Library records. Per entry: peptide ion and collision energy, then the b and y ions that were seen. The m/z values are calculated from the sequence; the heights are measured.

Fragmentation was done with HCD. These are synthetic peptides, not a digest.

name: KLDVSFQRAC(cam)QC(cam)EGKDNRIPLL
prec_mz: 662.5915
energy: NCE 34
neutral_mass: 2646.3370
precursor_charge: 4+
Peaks
> moz 132.1019 rel_int 64 assignment y1
> moz 242.1863 rel_int 32 assignment b2
> moz 245.1860 rel_int 23 assignment y2
> moz 342.2387 rel_int 82 assignment y3
> moz 357.2133 rel_int 32 assignment b3
> moz 455.3228 rel_int 9 assignment y4
> moz 456.2816 rel_int 18 assignment b4
> moz 484.7980 rel_int 5 assignment y8^2
> moz 487.7745 rel_int 9 assignment b8^2
> moz 513.3087 rel_int 23 assignment y9^2
> moz 523.2931 rel_int 5 assignment b9^2
> moz 543.3137 rel_int 9 assignment b5
> moz 603.3084 rel_int 27 assignment b10^2
> moz 611.4239 rel_int 9 assignment y5
> moz 641.6331 rel_int 14 assignment b16^3
> moz 653.3280 rel_int 9 assignment y16^3
> moz 657.8453 rel_int 5 assignment y11^2
> moz 667.3377 rel_int 27 assignment b11^2
> moz 679.6474 rel_int 5 assignment b17^3
> moz 690.3821 rel_int 9 assignment b6
> moz 702.3508 rel_int 14 assignment y17^3
> moz 725.4669 rel_int 95 assignment y6
> moz 731.3615 rel_int 32 assignment y18^3
> moz 731.6811 rel_int 68 assignment b18^3
> moz 747.3530 rel_int 18 assignment b12^2
> moz 764.3843 rel_int 45 assignment y19^3
> moz 769.3758 rel_int 18 assignment b19^3
> moz 801.7267 rel_int 5 assignment b20^3
> moz 801.8900 rel_int 5 assignment y13^2
> moz 802.7266 rel_int 100 assignment y20^3
> moz 811.8743 rel_int 14 assignment b13^2
> moz 837.4085 rel_int 9 assignment y14^2
> moz 839.4214 rel_int 14 assignment b21^3
> moz 840.4938 rel_int 77 assignment y7
> moz 915.4591 rel_int 9 assignment y15^2
> moz 961.9460 rel_int 9 assignment b16^2
> moz 968.5887 rel_int 9 assignment y8
> moz 979.4884 rel_int 9 assignment y16^2
> moz 1018.9675 rel_int 14 assignment b17^2
> moz 1025.6102 rel_int 41 assignment y9
> moz 1053.0226 rel_int 14 assignment y17^2
> moz 1096.5386 rel_int 45 assignment y18^2
> moz 1146.0728 rel_int 9 assignment y19^2
> moz 1154.6528 rel_int 9 assignment y10
> moz 1203.5863 rel_int 9 assignment y20^2

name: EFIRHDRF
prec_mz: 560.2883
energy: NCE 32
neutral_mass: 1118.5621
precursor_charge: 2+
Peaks
> moz 166.0863 rel_int 35 assignment y1
> moz 277.1183 rel_int 19 assignment b2
> moz 322.1874 rel_int 81 assignment y2
> moz 422.2328 rel_int 23 assignment y6^2
> moz 437.2143 rel_int 19 assignment y3
> moz 477.7488 rel_int 73 assignment b7^2
> moz 495.7670 rel_int 35 assignment y7^2
> moz 546.3035 rel_int 15 assignment b4
> moz 574.2732 rel_int 46 assignment y4
> moz 683.3624 rel_int 12 assignment b5
> moz 798.3893 rel_int 100 assignment b6

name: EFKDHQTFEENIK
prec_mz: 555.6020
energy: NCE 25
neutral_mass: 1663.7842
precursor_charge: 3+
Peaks
> moz 147.1128 rel_int 32 assignment y1
> moz 260.1969 rel_int 9 assignment y2
> moz 277.1183 rel_int 9 assignment b2
> moz 329.1532 rel_int 9 assignment b5^2
> moz 374.2398 rel_int 14 assignment y3
> moz 390.2003 rel_int 5 assignment y6^2
> moz 393.1825 rel_int 27 assignment b6^2
> moz 440.7242 rel_int 9 assignment y7^2
> moz 443.7063 rel_int 14 assignment b7^2
> moz 503.2824 rel_int 23 assignment y4
> moz 504.7535 rel_int 23 assignment y8^2
> moz 573.2829 rel_int 23 assignment y9^2
> moz 630.7964 rel_int 23 assignment y10^2
> moz 632.3250 rel_int 55 assignment y5
> moz 646.2831 rel_int 5 assignment b10^2
> moz 657.2991 rel_int 32 assignment b5
> moz 694.8439 rel_int 77 assignment y11^2
> moz 703.3046 rel_int 14 assignment b11^2
> moz 759.8466 rel_int 9 assignment b12^2
> moz 768.3781 rel_int 18 assignment y12^2
> moz 779.3934 rel_int 86 assignment y6
> moz 880.4411 rel_int 100 assignment y7
> moz 1008.4996 rel_int 5 assignment y8

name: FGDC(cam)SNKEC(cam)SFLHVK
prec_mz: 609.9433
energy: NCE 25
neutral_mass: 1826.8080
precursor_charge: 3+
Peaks
> moz 147.1128 rel_int 11 assignment y1
> moz 205.0972 rel_int 25 assignment b2
> moz 246.1812 rel_int 9 assignment y2
> moz 320.1241 rel_int 18 assignment b3
> moz 365.7159 rel_int 1 assignment y6^2
> moz 383.2401 rel_int 9 assignment y3
> moz 445.7313 rel_int 5 assignment y7^2
> moz 469.6873 rel_int 7 assignment b8^2
> moz 480.1548 rel_int 4 assignment b4
> moz 496.3242 rel_int 8 assignment y4
> moz 510.2526 rel_int 2 assignment y8^2
> moz 549.7026 rel_int 5 assignment b9^2
> moz 567.1868 rel_int 2 assignment b5
> moz 574.3000 rel_int 5 assignment y9^2
> moz 593.2186 rel_int 2 assignment b10^2
> moz 631.3215 rel_int 8 assignment y10^2
> moz 643.3926 rel_int 8 assignment y5
> moz 666.7528 rel_int 2 assignment b11^2
> moz 674.8375 rel_int 28 assignment y11^2
> moz 681.2297 rel_int 1 assignment b6
> moz 723.2949 rel_int 1 assignment b12^2
> moz 730.4246 rel_int 15 assignment y6
> moz 754.8528 rel_int 34 assignment y12^2
> moz 791.8243 rel_int 12 assignment b13^2
> moz 809.3246 rel_int 2 assignment b7
> moz 812.3663 rel_int 49 assignment y13^2
> moz 840.8771 rel_int 100 assignment y14^2
> moz 890.4553 rel_int 12 assignment y7
> moz 938.3672 rel_int 3 assignment b8
> moz 1019.4979 rel_int 6 assignment y8
> moz 1445.5824 rel_int 2 assignment b12

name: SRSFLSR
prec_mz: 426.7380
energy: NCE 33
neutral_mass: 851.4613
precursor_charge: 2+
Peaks
> moz 175.1190 rel_int 100 assignment y1
> moz 244.1404 rel_int 11 assignment b2
> moz 262.1510 rel_int 15 assignment y2
> moz 375.2350 rel_int 17 assignment y3
> moz 478.2408 rel_int 19 assignment b4
> moz 522.3035 rel_int 20 assignment y4
> moz 591.3250 rel_int 40 assignment b5
> moz 609.3355 rel_int 71 assignment y5
> moz 678.3569 rel_int 14 assignment b6

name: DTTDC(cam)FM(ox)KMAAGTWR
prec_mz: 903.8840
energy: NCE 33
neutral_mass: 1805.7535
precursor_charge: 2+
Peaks
> moz 175.1190 rel_int 44 assignment y1
> moz 217.0819 rel_int 32 assignment b2
> moz 361.1983 rel_int 18 assignment y2
> moz 433.1565 rel_int 29 assignment b4
> moz 519.2674 rel_int 41 assignment y4
> moz 590.3045 rel_int 47 assignment y5
> moz 593.1872 rel_int 21 assignment b5
> moz 661.3416 rel_int 85 assignment y6
> moz 687.8094 rel_int 35 assignment y11^2
> moz 740.2556 rel_int 18 assignment b6
> moz 792.3821 rel_int 100 assignment y7
> moz 795.8467 rel_int 24 assignment y13^2
> moz 846.3705 rel_int 18 assignment y14^2
> moz 920.4771 rel_int 68 assignment y8
> moz 1067.5125 rel_int 32 assignment y9
> moz 1489.6384 rel_int 18 assignment y12

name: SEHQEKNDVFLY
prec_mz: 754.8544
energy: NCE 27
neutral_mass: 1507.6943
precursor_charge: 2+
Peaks
> moz 182.0812 rel_int 15 assignment y1
> moz 217.0819 rel_int 3 assignment b2
> moz 295.1652 rel_int 49 assignment y2
> moz 354.1408 rel_int 22 assignment b3
> moz 427.1936 rel_int 2 assignment b7^2
> moz 442.2336 rel_int 10 assignment y3
> moz 482.1994 rel_int 22 assignment b4
> moz 484.7070 rel_int 32 assignment b8^2
> moz 534.2413 rel_int 44 assignment b9^2
> moz 607.7755 rel_int 100 assignment b10^2
> moz 611.2420 rel_int 26 assignment b5
> moz 646.8171 rel_int 32 assignment y10^2
> moz 664.3175 rel_int 78 assignment b11^2
> moz 711.3384 rel_int 1 assignment y11^2
> moz 739.3369 rel_int 10 assignment b6
> moz 853.3799 rel_int 7 assignment b7
> moz 898.4669 rel_int 6 assignment y7
> moz 968.4068 rel_int 28 assignment b8
> moz 1027.5095 rel_int 6 assignment y8
> moz 1067.4752 rel_int 57 assignment b9
> moz 1155.5681 rel_int 8 assignment y9
> moz 1214.5437 rel_int 51 assignment b10
> moz 1292.6270 rel_int 2 assignment y10
> moz 1327.6277 rel_int 7 assignment b11

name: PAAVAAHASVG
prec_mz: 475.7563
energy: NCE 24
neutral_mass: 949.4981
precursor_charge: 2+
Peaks
> moz 169.0972 rel_int 70 assignment b2
> moz 175.1077 rel_int 10 assignment y2
> moz 240.1343 rel_int 54 assignment b3
> moz 309.6715 rel_int 14 assignment b7^2
> moz 333.1768 rel_int 10 assignment y4
> moz 339.2027 rel_int 21 assignment b4
> moz 345.1901 rel_int 20 assignment b8^2
> moz 388.7061 rel_int 50 assignment b9^2
> moz 410.2398 rel_int 12 assignment b5
> moz 438.2403 rel_int 72 assignment b10^2
> moz 470.2358 rel_int 23 assignment y5
> moz 481.2769 rel_int 40 assignment b6
> moz 541.2729 rel_int 13 assignment y6
> moz 612.3100 rel_int 45 assignment y7
> moz 618.3358 rel_int 19 assignment b7
> moz 689.3729 rel_int 7 assignment b8
> moz 711.3784 rel_int 38 assignment y8
> moz 776.4050 rel_int 11 assignment b9
> moz 782.4155 rel_int 100 assignment y9
> moz 853.4526 rel_int 45 assignment y10